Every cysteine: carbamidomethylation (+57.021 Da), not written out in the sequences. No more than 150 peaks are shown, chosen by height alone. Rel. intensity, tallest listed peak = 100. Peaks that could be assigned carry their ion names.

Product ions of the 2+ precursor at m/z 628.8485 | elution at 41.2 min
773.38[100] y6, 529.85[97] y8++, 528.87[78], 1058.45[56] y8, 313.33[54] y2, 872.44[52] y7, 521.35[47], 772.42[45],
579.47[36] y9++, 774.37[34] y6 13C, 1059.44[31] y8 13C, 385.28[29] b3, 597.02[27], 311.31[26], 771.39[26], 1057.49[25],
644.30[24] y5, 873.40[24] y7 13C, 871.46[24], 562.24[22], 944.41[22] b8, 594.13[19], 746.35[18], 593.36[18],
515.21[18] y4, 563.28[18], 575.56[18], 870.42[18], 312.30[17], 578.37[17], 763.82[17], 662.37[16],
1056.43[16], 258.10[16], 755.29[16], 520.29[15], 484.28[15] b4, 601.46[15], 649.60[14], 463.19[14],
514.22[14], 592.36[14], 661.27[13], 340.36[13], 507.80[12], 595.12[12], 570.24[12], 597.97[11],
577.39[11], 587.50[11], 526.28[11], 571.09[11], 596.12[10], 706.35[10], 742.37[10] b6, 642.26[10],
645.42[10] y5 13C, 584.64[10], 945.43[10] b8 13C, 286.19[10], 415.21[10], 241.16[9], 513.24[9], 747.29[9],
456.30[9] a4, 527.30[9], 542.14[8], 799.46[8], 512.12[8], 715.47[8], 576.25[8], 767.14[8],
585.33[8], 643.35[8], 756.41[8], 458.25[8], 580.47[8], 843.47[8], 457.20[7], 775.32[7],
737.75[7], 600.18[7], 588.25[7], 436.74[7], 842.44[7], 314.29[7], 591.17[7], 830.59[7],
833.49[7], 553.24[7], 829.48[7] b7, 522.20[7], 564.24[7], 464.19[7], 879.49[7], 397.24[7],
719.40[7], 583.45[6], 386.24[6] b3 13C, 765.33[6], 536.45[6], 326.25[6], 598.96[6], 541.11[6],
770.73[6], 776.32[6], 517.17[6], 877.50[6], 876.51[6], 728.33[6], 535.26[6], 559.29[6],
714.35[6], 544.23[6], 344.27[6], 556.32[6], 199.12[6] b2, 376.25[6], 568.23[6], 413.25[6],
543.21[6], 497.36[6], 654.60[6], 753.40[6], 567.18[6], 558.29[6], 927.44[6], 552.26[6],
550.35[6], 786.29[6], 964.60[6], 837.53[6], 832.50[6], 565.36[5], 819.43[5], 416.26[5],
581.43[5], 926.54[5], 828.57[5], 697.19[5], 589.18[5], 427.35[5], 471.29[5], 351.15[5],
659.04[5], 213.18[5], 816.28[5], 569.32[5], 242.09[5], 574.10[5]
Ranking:
* VVWVEESDK(+4.03)R(+6.02)	0.99
Formula: C49[13C]6H83[2H]4N15O18
Precursor error: +1.5 ppm
Share of listed intensity explained: 32%
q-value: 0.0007
Species: Homo sapiens
Precursor neutral mass: 1255.682 Da
Stretches of unproven order: K9-R10

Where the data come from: In terms of species, the sample is from Homo sapiens. SILAC-labelled (light/medium/heavy) RPE-1 cells lysed in NP40 buffer; GFP nanotrap immunoisolation; pooled beads eluted in LDS buffer; SDS-PAGE separation; LC-MS/MS on LTQ Orbitrap Velos. Sample conditions: strain: RPE-1; material: cell lysate; extract: GFP nanotrap immunoprecipitation; silac channels: GFP (light), GFP-SNX3 (medium), GFP-SNX12 (heavy). Protease: trypsin. Setup: LTQ Orbitrap Velos, CID. Fragment tolerance: 0.5 m/z.